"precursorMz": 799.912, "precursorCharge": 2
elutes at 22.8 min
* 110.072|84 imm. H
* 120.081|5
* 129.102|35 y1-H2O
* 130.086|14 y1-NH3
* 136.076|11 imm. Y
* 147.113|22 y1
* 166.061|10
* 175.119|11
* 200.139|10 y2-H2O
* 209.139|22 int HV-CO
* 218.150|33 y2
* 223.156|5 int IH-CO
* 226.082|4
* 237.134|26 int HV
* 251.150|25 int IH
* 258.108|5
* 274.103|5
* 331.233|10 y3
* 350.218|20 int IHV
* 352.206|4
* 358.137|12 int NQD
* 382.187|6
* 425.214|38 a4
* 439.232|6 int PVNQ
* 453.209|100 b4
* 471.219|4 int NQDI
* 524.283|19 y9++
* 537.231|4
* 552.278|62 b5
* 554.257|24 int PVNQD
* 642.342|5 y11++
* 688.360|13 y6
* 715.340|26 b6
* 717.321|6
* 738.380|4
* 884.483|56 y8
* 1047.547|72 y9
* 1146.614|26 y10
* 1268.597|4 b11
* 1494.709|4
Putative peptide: SDIHVYPVNQDIAK
Reliability: 0.99
Modifications: none | Share of listed intensity explained: 92% | Taxon: Aliivibrio salmonicida | Measured neutral mass: 1597.809 Da

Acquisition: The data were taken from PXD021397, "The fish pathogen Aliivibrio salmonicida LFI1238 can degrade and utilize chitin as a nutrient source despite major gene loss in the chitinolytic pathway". Sample species: Aliivibrio salmonicida LFI1238. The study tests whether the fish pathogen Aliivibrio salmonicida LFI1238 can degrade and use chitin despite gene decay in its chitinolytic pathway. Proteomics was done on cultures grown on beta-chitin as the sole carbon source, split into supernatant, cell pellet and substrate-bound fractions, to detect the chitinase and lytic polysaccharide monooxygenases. Recorded for this sample: strain: LFI1238; medium: minimal medium with 1% beta-chitin as sole carbon source; time: mid-exponential phase. The peptides come from proteins digested with trypsin. Spectra were recorded on Q Exactive using HCD fragmentation.